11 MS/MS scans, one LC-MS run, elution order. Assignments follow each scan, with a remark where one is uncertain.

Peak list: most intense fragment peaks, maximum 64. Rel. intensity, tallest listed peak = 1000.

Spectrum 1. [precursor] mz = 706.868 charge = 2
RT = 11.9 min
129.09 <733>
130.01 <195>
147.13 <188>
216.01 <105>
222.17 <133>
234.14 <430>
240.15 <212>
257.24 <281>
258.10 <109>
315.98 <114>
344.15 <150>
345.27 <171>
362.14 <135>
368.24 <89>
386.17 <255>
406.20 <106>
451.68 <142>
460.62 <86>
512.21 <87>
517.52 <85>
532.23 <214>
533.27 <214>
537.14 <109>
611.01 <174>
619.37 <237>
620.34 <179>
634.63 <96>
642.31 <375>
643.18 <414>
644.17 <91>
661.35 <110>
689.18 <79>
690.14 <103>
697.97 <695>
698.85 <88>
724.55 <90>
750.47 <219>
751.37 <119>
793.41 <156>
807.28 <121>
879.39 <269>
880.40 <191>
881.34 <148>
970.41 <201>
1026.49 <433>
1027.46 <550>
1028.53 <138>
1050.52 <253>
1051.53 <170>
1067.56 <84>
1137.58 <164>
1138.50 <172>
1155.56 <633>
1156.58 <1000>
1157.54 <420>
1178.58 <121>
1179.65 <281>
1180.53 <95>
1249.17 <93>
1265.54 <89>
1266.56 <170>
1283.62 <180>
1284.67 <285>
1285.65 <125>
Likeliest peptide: KKEFEMSGLQSK via the M+1 peak (confident, 99%)
PTMs: none; Theoretical neutral mass: 1410.7177 Da; Share of listed intensity explained: 47%; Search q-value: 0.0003
Interpreted peaks: 147.13 -> y1; 234.14 -> y2; 362.14 -> y3; 532.23 -> y5; 619.37 -> y6; 750.47 -> y7; 879.39 -> y8; 1026.49 -> y9; 1155.56 -> y10; 1283.62 -> y11; 642.31 -> y11++; 257.24 -> b2; 386.17 -> b3; 533.27 -> b4; 793.41 -> b6; 1050.52 -> b9; 1178.58 -> b10; 1265.54 -> b11; 129.09 -> y1-H2O; 344.15 -> y3-H2O; 1138.50 -> y10-NH3; 1266.56 -> y11-NH3; 240.15 -> b2-NH3; 368.24 -> b3-H2O; 751.37 -> y7 13C; 1051.53 -> b9 13C

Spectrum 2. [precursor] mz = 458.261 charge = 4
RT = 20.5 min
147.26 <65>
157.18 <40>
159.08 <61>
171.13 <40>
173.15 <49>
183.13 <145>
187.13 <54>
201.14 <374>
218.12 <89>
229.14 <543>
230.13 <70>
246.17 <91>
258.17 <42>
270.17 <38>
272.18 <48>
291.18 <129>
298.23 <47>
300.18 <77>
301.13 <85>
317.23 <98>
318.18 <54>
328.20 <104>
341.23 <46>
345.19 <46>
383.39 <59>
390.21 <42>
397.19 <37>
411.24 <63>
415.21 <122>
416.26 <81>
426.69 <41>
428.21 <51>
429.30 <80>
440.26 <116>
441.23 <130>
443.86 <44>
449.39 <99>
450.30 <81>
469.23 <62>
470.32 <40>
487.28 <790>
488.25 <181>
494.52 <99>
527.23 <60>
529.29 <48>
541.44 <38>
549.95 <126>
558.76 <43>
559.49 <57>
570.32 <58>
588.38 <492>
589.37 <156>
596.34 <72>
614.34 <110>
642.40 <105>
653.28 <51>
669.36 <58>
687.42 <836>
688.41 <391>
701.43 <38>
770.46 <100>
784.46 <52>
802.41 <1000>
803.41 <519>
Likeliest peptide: KPDSVSVETGKDAVVVAK via the M+1 peak (fairly confident, 90%)
PTMs: none; Theoretical neutral mass: 1827.9942 Da; Share of listed intensity explained: 27%; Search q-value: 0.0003
Interpreted peaks: 147.26 -> y1; 218.12 -> y2; 317.23 -> y3; 443.86 -> y9++; 494.52 -> y10++; 802.41 -> y16++; 341.23 -> b3; 428.21 -> b4; 527.23 -> b5; 614.34 -> b6; 201.14 -> y2-NH3; 549.95 -> y11-H2O++; 411.24 -> b4-NH3; 596.34 -> b6-H2O; 415.21 -> y8++ or b12+++

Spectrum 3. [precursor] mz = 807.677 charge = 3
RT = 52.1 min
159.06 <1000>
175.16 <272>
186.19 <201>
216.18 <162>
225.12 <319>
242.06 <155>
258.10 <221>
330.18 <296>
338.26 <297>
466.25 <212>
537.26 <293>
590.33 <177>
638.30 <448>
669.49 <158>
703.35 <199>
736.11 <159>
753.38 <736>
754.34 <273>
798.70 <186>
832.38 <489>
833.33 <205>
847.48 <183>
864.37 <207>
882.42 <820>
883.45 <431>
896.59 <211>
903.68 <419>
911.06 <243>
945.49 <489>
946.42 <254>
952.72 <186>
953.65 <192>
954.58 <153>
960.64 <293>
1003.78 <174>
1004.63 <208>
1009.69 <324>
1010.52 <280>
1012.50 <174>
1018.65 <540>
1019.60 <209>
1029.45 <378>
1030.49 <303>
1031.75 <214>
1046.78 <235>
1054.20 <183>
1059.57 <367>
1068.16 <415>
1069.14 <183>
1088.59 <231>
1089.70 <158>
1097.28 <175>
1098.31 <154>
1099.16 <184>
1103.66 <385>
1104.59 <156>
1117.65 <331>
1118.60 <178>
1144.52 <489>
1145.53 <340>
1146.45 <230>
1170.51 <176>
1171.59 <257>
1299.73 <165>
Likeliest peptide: YGMHTLEIN[+0.9840]GC[+57.0215]DFEDTAQYR (leaning, 80%) or YGMHTLEINGC[+57.0215]DFEDTAQYR via the M+1 peak (doubtful, 20%)
Interpreted peaks under the best match: 175.16 -> y1; 338.26 -> y2; 466.25 -> y3; 537.26 -> y4; 638.30 -> y5; 753.38 -> y6; 882.42 -> y7; 1029.45 -> y8; 1144.52 -> y9; 590.33 -> b5; 703.35 -> b6; 832.38 -> b7; 945.49 -> b8; 1117.65 -> b10; 864.37 -> y7-H2O; 1012.50 -> y8-NH3; 754.34 -> y6 13C; 833.33 -> b7 13C; 883.45 -> y7 13C; 946.42 -> b8 13C; 1030.49 -> y8 13C; 1118.60 -> b10 13C; 1145.53 -> y9 13C

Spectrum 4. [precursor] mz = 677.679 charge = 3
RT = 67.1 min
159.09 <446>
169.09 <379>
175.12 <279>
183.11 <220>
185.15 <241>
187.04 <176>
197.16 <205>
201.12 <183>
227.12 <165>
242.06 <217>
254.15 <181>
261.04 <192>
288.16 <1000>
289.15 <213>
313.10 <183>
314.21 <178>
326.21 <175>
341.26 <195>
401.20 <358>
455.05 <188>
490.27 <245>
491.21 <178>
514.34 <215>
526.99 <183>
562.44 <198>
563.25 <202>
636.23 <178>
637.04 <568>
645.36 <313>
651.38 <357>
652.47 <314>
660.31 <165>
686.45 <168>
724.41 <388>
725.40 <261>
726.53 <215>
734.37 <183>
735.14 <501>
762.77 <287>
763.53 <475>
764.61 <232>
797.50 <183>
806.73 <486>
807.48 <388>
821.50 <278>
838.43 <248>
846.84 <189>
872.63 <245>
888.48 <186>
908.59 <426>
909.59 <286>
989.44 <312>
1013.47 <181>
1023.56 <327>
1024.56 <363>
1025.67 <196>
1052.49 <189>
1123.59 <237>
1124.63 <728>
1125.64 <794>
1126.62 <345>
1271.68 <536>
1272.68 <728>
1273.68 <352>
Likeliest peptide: unassigned

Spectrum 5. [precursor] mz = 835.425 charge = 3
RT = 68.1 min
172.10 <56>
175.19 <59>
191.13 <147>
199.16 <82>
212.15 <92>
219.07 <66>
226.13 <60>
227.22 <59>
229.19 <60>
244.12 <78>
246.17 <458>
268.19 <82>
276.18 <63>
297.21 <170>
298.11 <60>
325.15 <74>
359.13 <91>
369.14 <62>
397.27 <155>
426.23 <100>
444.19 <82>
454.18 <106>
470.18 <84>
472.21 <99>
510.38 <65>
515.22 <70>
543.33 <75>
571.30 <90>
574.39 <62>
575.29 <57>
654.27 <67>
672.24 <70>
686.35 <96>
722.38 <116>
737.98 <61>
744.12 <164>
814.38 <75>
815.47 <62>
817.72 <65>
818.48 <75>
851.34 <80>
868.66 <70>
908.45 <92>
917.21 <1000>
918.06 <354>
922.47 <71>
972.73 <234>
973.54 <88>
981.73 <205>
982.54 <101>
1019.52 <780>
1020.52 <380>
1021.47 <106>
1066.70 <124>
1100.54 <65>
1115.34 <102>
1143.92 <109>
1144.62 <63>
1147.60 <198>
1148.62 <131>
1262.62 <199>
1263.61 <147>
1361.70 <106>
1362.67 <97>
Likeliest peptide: AFGPGLEPTGCIVDKPAEFTIDAR (confident, 99%)
PTMs: none; Theoretical neutral mass: 2503.2417 Da; Share of listed intensity explained: 62%; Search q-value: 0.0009
Interpreted peaks: 175.19 -> y1; 246.17 -> y2; 722.38 -> y6; 851.34 -> y7; 426.23 -> y7++; 922.47 -> y8; 1019.52 -> y9; 510.38 -> y9++; 1147.60 -> y10; 574.39 -> y10++; 1262.62 -> y11; 1361.70 -> y12; 737.98 -> y13++; 868.66 -> y16++; 917.21 -> y17++; 981.73 -> y18++; 1066.70 -> y20++; 1115.34 -> y21++; 1143.92 -> y22++; 219.07 -> b2; 276.18 -> b3; 543.33 -> b6; 672.24 -> b7; 229.19 -> y2-NH3; 654.27 -> b7-H2O; 191.13 -> a2; 908.45 -> y17-NH3++ or y17-H2O++; 1020.52 -> y9 13C; 1148.62 -> y10 13C; 1263.61 -> y11 13C; 1362.67 -> y12 13C

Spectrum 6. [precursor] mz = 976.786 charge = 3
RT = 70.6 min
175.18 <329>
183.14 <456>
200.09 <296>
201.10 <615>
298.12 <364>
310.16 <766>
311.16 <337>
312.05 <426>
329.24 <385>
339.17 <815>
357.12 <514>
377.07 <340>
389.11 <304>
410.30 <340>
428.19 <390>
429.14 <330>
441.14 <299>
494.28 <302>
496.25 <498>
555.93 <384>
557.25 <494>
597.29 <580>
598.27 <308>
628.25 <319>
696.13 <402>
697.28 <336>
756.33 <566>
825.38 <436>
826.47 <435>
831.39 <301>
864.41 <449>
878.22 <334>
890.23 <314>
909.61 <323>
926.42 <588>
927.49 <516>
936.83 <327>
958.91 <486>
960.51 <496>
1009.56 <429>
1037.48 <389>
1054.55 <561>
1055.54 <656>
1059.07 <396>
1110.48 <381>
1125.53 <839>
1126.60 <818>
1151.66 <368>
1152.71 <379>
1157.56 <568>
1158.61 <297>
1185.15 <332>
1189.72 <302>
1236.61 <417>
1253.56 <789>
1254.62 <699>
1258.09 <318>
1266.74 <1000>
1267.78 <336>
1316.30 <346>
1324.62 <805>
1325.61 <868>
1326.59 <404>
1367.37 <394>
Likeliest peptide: EVQAEAGASATLSC[+57.0215]EVAQAQTEVTWYK via the M+1 peak (doubtful, 30%) or EVQAEAGASATLSC[+57.0215]EVAQ[+0.9840]AQTEVTWYK (doubtful, 30%) or EVQAEAGASATLSC[+57.0215]EVAQAQ[+0.9840]TEVTWYK (doubtful, 15%) or another sequence or form (doubtful, 25%)
Interpreted peaks under the best match: 310.16 -> y2; 496.25 -> y3; 597.29 -> y4; 825.38 -> y6; 926.42 -> y7; 1054.55 -> y8; 1125.53 -> y9; 1253.56 -> y10; 1324.62 -> y11; 357.12 -> b3; 428.19 -> b4; 557.25 -> b5; 628.25 -> b6; 756.33 -> b8; 339.17 -> b3-H2O; 1110.48 -> b12-H2O; 201.10 -> a2; 329.24 -> a3; 1254.62 -> y10 13C

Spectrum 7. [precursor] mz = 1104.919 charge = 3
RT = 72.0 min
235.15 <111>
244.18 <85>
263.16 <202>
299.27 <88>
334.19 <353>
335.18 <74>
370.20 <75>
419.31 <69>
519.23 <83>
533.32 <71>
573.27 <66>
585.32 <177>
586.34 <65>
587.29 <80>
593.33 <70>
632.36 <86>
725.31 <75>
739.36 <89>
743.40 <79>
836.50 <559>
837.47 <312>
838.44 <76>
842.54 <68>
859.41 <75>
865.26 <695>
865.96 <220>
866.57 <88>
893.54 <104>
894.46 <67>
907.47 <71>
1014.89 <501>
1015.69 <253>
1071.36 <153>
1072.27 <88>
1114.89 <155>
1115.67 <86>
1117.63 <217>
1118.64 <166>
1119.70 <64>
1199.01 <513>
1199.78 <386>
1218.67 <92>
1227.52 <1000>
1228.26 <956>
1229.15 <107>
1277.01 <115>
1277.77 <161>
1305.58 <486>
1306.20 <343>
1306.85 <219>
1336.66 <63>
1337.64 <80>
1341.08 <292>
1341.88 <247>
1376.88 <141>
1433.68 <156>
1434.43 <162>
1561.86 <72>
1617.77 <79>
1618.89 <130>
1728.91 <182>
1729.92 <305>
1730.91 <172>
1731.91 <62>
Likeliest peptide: no peptide assigned

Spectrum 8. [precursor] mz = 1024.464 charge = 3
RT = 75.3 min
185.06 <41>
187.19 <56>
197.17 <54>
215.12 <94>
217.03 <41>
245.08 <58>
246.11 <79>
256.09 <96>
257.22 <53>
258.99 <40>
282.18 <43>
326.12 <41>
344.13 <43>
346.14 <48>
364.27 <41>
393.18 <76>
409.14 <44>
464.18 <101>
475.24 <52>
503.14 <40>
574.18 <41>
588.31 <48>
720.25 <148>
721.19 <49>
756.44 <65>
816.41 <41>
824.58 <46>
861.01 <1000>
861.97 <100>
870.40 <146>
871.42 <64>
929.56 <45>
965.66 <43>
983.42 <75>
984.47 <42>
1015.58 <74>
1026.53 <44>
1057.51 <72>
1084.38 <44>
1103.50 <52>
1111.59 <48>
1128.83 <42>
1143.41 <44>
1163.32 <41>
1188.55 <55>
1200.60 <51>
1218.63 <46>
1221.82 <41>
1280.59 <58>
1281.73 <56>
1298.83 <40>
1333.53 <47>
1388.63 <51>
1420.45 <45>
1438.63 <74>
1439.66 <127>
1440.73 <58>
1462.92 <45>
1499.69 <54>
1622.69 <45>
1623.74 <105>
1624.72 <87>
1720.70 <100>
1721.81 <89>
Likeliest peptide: LTEDEVEKLMAGQED[-18.0106]SNGC[+57.0215]INYEAFVK (tentative, 45%) or LTEDEVEKLMAGQE[-18.0106]DSNGC[+57.0215]INYEAFVK (doubtful, 20%) or LTEDEVEKLMAGQEDS[-18.0106]NGC[+57.0215]INYEAFVK (doubtful, 10%) or another sequence or form (doubtful, 25%)
Interpreted peaks under the best match: 246.11 -> y2; 393.18 -> y3; 464.18 -> y4; 756.44 -> y6; 870.40 -> y7; 983.42 -> y8; 1143.41 -> y9; 1200.60 -> y10; 215.12 -> b2; 344.13 -> b3; 588.31 -> b5; 816.41 -> b7; 1057.51 -> b9; 1188.55 -> b10; 326.12 -> b3-H2O; 187.19 -> a2; 871.42 -> y7 13C; 984.47 -> y8 13C

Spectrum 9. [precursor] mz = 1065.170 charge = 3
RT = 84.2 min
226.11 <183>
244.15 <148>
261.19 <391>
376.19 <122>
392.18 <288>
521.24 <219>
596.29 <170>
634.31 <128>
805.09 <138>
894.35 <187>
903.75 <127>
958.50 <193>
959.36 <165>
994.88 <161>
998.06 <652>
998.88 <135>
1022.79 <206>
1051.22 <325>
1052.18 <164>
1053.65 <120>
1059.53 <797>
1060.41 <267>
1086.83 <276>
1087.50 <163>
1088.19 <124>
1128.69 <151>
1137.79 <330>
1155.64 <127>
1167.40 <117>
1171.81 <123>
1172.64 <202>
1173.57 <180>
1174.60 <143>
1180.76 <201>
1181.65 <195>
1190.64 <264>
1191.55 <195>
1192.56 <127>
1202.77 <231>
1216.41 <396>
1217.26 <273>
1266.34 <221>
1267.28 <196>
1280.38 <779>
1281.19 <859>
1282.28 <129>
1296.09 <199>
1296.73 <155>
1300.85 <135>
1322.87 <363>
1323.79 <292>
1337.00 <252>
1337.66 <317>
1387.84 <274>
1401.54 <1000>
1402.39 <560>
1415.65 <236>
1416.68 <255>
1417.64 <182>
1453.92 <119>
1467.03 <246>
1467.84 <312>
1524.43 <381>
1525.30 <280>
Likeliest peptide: SDLSRELEEISERLEEAGGATSAQ[+0.9840]IEMNK (doubtful, 30%) or another sequence or form (leaning, 70%)
Interpreted peaks: 261.19 -> y2; 392.18 -> y3; 521.24 -> y4; 634.31 -> y5; 903.75 -> y17++; 998.06 -> y27+++; 1172.64 -> b10; 958.50 -> b16++; 1022.79 -> b18++; 1051.22 -> b19++; 1086.83 -> b20++; 1180.76 -> b22++; 1216.41 -> b23++; 1280.38 -> b24++; 1337.00 -> b25++; 1401.54 -> b26++; 1467.03 -> b27++; 1524.43 -> b28++; 244.15 -> y2-NH3; 1190.64 -> y12-NH3; 1155.64 -> b10-NH3; 1171.81 -> b22-H2O++; 894.35 -> b15++ or y17-H2O++; 1173.57 -> b10 13C; 1191.55 -> y12-NH3 13C

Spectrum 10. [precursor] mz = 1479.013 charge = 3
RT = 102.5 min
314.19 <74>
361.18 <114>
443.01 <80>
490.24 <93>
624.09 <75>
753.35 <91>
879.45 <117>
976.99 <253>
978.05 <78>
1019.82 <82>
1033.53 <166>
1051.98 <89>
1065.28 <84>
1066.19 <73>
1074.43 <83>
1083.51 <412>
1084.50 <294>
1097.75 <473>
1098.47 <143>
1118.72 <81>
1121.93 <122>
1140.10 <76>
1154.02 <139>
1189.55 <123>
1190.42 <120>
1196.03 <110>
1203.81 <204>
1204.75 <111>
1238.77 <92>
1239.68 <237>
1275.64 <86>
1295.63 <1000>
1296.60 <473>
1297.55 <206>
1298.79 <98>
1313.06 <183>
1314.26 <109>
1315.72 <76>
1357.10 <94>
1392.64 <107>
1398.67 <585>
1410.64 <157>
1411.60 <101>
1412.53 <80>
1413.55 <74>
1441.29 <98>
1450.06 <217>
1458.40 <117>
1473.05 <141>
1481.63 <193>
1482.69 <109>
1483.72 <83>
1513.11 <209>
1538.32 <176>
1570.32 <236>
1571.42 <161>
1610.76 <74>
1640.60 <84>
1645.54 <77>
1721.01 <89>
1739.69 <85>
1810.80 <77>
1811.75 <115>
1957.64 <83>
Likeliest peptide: LKPESM[+15.9949]YETWEDDMDGIHIVAFAEEADPDGFEFLETLK via the M+1 peak (leaning, 65%) or LKP[+15.9949]ESMYETWEDDMDGIHIVAFAEEADPDGFEFLETLK via the M+1 peak (doubtful, 15%) or LKPESMYETWEDDM[+15.9949]DGIHIVAFAEEADPDGFEFLETLK via the M+1 peak (doubtful, 5%) or another sequence or form (doubtful, 15%)
Interpreted peaks under the best match: 361.18 -> y3; 490.24 -> y4; 879.45 -> y7; 1083.51 -> y9; 1295.63 -> y11; 1481.63 -> y13; 1610.76 -> y14; 1739.69 -> y15; 1810.80 -> y16; 1189.55 -> y21++; 1051.98 -> y28+++; 1721.01 -> y30++; 1398.67 -> y36+++; 1441.29 -> y37+++; 1640.60 -> b13; 1097.75 -> b18++; 1154.02 -> b19++; 1203.81 -> b20++; 1313.06 -> b22++; 1570.32 -> b27++; 1315.72 -> b34+++; 1410.64 -> y12 or b11; 1513.11 -> b26++ or y27++; 1084.50 -> y9 13C; 1296.60 -> y11 13C; 1482.69 -> y13 13C

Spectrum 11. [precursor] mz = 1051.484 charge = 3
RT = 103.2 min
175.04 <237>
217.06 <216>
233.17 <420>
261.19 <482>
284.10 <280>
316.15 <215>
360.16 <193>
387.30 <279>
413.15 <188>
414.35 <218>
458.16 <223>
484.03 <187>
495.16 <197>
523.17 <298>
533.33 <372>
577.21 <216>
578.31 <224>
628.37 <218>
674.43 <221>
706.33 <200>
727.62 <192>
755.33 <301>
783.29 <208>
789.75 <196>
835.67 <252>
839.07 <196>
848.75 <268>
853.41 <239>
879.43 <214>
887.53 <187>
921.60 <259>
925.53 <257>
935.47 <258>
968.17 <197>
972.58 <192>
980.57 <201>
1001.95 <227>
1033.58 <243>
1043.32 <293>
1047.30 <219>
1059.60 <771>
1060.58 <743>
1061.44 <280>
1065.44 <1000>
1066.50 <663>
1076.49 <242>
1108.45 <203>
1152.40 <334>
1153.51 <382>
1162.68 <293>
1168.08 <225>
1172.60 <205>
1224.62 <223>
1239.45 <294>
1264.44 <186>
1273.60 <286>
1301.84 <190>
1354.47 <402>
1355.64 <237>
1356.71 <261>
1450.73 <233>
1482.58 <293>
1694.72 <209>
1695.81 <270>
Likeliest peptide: AMLAAIYNTTELVMM[+15.9949]QDSSPDFEDTWR via the M+1 peak (tentative, 40%) or AMLAAIYNTTELVM[+15.9949]MQDSSPDFEDTWR via the M+1 peak (tentative, 40%) or another sequence or form (doubtful, 20%)
Interpreted peaks under the best match: 577.21 -> y4; 706.33 -> y5; 853.41 -> y6; 968.17 -> y7; 1065.44 -> y8; 533.33 -> y8++; 1152.40 -> y9; 1239.45 -> y10; 1354.47 -> y11; 1482.58 -> y12; 316.15 -> b3; 387.30 -> b4; 458.16 -> b5; 835.67 -> b15++; 175.04 -> y1 or a2; 1066.50 -> y8 13C; 1355.64 -> y11 13C

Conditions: The material is from Homo sapiens. Recorded for this sample: material: skeletal muscle biopsy; clinical group: healthy (no neuromuscular disorder); extract: whole tissue protein lysate, tryptic digest. The protein sample was treated with trypsin for digestion. MS2 spectra: HCD, acquired on Orbitrap Fusion Lumos. Low-resolution MS/MS; allow 0.5 m/z on fragment masses.